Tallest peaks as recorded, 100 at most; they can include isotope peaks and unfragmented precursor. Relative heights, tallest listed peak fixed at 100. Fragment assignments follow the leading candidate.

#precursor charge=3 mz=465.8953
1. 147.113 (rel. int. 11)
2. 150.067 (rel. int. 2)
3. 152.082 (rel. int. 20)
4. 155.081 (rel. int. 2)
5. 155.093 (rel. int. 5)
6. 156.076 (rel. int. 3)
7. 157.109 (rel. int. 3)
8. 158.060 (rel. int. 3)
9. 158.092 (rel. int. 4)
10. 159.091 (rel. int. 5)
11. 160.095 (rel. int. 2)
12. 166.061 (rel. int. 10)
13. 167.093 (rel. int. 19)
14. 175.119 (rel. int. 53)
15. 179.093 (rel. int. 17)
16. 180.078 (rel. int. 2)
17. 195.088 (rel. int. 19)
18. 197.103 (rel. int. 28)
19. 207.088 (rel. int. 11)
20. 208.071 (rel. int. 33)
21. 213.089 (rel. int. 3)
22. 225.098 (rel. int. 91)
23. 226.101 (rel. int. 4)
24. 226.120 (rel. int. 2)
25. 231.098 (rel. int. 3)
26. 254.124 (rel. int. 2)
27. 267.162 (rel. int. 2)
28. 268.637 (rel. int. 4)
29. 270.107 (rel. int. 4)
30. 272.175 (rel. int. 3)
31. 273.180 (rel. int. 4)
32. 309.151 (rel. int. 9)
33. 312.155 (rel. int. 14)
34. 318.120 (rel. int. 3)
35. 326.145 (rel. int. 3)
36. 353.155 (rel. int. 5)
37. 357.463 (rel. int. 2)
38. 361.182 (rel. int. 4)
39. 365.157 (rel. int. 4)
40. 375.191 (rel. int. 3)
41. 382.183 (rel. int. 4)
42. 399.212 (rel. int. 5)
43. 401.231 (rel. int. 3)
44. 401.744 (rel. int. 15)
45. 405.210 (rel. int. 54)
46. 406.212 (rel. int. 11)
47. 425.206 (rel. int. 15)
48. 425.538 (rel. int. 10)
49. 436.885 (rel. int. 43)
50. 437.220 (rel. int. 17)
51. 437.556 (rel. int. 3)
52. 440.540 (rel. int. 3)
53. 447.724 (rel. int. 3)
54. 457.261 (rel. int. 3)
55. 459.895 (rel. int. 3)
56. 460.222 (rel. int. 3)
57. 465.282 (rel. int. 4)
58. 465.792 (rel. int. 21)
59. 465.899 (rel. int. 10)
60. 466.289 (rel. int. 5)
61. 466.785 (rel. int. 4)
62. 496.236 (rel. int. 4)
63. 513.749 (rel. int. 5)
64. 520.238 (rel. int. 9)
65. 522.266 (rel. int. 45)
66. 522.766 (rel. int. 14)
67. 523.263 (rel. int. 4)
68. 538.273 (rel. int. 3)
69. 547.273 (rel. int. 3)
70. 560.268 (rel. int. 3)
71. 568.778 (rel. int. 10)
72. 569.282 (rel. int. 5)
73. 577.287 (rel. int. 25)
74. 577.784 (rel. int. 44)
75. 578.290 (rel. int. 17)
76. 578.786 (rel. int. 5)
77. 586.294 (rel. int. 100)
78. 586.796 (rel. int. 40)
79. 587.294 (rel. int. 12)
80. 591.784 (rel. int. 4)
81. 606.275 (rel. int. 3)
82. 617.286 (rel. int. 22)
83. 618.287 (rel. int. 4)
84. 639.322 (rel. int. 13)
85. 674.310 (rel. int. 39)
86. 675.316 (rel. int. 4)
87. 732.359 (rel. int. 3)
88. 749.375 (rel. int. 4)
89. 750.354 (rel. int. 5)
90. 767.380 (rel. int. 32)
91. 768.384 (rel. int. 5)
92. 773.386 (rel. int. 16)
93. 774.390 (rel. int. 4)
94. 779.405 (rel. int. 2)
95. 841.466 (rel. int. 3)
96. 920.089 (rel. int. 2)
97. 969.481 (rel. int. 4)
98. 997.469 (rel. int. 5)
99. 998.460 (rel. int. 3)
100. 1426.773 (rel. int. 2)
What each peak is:
* 155.08 = internal GP
* 157.11 = y1-18
* 158.09 = y1-17
* 175.12 = y1
* 197.10 = a2
* 207.09 = b2-18
* 213.09 = internal PD
* 225.10 = b2
* 226.10 = b2 isotope
* 231.10 = internal TE
* 270.11 = internal GPD
* 309.15 = y5(2+)
* 312.16 = b5(2+)
* 353.16 = b3
* 399.21 = internal QNR
* 405.21 = y3
* 406.21 = y3 isotope
* 436.89 = y11(3+)
* 437.22 = y11(3+) isotope
* 437.56 = y11(3+) 2nd isotope
* 459.90 = precursor-18(3+)
* 460.22 = precursor-17(3+)
* 465.90 = precursor(3+)
* 496.24 = b9(2+)
* 513.75 = y9-17(2+)
* 520.24 = y4
* 522.27 = y9(2+)
* 522.77 = y9(2+) isotope
* 523.26 = y9(2+) 2nd isotope
* 577.29 = y10-18(2+)
* 577.78 = y10-17(2+)
* 578.29 = y10-17(2+) isotope
* 586.29 = y10(2+)
* 586.80 = y10(2+) isotope
* 587.29 = y10(2+) 2nd isotope
* 606.28 = b5-17
* 617.29 = y5
* 618.29 = y5 isotope
* 674.31 = y6
* 675.32 = y6 isotope
* 773.39 = y7
* 774.39 = y7 isotope
Suggested sequence: SHQNRVGPDTER - 0.99
Mods: none; Monoisotopic mass: 1394.6651 Da; Mass error: -0.7 ppm; Explained intensity: 67%; Backbone bonds with an ion: 9 of 11; Species: Equus caballus; Peptide ends: one end was not made by the enzyme; Residues the ladder does not order: N4-R5, T10-E11

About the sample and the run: Species sampled: Equus caballus. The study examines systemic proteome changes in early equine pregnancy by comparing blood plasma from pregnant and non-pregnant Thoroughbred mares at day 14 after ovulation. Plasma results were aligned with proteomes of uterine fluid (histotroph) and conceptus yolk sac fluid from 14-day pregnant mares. Plasma lysed in Na2CO3 with inhibitors, sonicated, urea/thiourea denatured, reduced (DTT), alkylated (iodoacetamide), Lys-C/trypsin digested, lipids precipitated with formic acid, desalted; processed in batches of 12; LC-MS/MS on Orbitrap (Exactive Plus / Exploris 480). Digestion protease: trypsin. The method of fragmentation was HCD.